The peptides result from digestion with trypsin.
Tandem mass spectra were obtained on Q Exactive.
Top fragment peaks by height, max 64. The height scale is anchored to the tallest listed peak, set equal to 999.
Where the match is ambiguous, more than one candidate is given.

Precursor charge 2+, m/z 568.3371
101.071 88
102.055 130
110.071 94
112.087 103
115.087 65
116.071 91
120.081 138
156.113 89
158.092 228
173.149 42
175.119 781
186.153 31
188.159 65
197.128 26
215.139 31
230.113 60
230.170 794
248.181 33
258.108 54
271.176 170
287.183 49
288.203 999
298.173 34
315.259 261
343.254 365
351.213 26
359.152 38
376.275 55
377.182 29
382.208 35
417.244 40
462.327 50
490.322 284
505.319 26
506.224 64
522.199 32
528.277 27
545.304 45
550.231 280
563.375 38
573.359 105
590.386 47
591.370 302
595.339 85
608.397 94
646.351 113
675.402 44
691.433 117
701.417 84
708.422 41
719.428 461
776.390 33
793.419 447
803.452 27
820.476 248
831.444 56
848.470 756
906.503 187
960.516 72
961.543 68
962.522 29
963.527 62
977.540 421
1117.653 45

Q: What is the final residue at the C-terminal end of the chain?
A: Arginine (R).

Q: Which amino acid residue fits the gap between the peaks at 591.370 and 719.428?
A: Gap of 128.058 observed, consistent with residue mass 128.059 for glutamine (Q).

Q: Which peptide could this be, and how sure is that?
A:
1. (+229.16)-IFTQELR [very high, 99%]

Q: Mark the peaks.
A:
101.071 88 imm Q
102.055 130 imm E
110.071 94 unknown
112.087 103 imm R-17
115.087 65 unknown
116.071 91 unknown
120.081 138 imm F
156.113 89 unknown
158.092 228 y1-17
173.149 42 unknown
175.119 781 y1
186.153 31 unknown
188.159 65 unknown
197.128 26 unknown
215.139 31 unknown
230.113 60 int TQ
230.170 794 whole tag
248.181 33 unknown
258.108 54 int QE
271.176 170 y2-17
287.183 49 unknown
288.203 999 y2
298.173 34 unknown
315.259 261 a1
343.254 365 b1
351.213 26 unknown
359.152 38 unknown
376.275 55 unknown
377.182 29 int FTQ
382.208 35 unknown
417.244 40 y3
462.327 50 a2
490.322 284 b2
505.319 26 unknown
506.224 64 int FTQE
522.199 32 unknown
528.277 27 y4-17
545.304 45 y4
550.231 280 unknown
563.375 38 a3
573.359 105 b3-18
590.386 47 unknown
591.370 302 b3
595.339 85 unknown
608.397 94 unknown
646.351 113 y5
675.402 44 unknown
691.433 117 a4
701.417 84 b4-18
708.422 41 unknown
719.428 461 b4
776.390 33 y6-17
793.419 447 y6
803.452 27 unknown
820.476 248 a5
831.444 56 b5-17
848.470 756 b5
906.503 187 unknown
960.516 72 unknown
961.543 68 unknown
962.522 29 unknown
963.527 62 unknown
977.540 421 unknown
1117.653 45 unknown

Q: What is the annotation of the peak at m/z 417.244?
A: That peak, m/z 417.244, is y3: the last 3 residues (ELR), charge 1+.

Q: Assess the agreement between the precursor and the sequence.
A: The theoretical value, m/z 568.3373, yields a relative error of -0.3 ppm.

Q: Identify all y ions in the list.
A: y1, y2, y3, y4, y5 and y6.